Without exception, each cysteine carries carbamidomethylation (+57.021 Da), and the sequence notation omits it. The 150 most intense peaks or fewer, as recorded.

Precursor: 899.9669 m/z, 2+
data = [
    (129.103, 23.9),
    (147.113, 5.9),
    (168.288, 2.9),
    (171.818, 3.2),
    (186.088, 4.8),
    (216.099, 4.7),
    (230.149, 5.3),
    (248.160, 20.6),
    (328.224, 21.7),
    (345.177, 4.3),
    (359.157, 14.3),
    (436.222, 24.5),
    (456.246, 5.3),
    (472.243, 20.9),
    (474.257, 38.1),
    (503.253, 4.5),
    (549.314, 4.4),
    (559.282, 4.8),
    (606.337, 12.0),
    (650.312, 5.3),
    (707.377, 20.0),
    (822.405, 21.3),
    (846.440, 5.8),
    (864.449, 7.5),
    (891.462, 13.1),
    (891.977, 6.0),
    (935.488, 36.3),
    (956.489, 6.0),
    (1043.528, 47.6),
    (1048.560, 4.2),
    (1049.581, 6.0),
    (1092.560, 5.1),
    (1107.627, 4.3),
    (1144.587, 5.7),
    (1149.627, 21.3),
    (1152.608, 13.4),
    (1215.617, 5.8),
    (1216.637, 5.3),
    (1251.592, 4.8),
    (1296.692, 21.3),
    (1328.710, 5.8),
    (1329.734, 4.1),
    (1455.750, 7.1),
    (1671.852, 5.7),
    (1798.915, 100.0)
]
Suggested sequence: KSEGTFTIIDTGIGMTK 99%
Modified residues: none
Molecular formula: C78H131N19O27S
Calculated monoisotopic mass: 1797.9183 Da
Mass error: +0.6 ppm
From protein: Heat shock protein 83 (LOC113496266, A0A7E5VSK5)
Position in protein: 79-95
Organism: Trichoplusia ni
Observed mass: 1797.919 Da
Specificity: one end was not made by the enzyme
Stretches of unproven order: K1-E3, G4-T5, G14-M15
Peak identities: 129.103 y1-H2O, 147.113 y1, 230.149 y2-H2O, 248.160 y2, 328.224 TII internal, 345.177 b3, 436.222 y4, 503.253 b5, 549.314 y5, 606.337 y6, 650.312 b6, 707.377 y7, 822.405 y8, 846.440 b8-H2O, 864.449 b8, 891.462 parent-NH3++, 935.488 y9, 1048.560 y10, 1092.560 b10, 1149.627 y11, 1296.692 y12

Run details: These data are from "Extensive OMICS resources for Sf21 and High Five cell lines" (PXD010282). Organisms in this study: Spodoptera frugiperda and Trichoplusia ni. Experimental condition: strain: High Five; material: cells; extract: tryptic peptides, high pH reversed-phase prefractionated; method: MaxQuant Andromeda peak list, HCD FTMS. Digested with trypsin. Charge deconvolution was applied to those fragments whose charge was readable.